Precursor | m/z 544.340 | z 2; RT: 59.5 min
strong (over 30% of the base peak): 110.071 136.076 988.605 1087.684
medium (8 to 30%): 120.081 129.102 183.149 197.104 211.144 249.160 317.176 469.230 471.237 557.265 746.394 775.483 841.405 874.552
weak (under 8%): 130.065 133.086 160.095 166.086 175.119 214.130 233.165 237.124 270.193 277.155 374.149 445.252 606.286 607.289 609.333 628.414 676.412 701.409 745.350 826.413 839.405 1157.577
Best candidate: GRVFLQLRV, probability 99%
Modified residues: none
Molecular formula: C50H86N16O11
Share of listed intensity explained: 16%
Bond coverage: 4 of 8
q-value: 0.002
Organism: Homo sapiens
Precursor neutral mass: 1086.665 Da
Explained peaks:
120.081,immonium F
775.483,y6
197.104,b2-NH3
874.552,y7
701.409,b6
628.414,y5
214.130,b2

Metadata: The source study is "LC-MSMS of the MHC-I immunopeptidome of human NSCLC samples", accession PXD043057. The sample originates from Homo sapiens. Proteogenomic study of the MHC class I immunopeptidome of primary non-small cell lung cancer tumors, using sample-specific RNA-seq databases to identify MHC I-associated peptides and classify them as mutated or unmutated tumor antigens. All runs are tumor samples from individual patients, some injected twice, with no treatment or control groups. The workflow contained no protease digestion step. The mass spectrometer was orbitrap.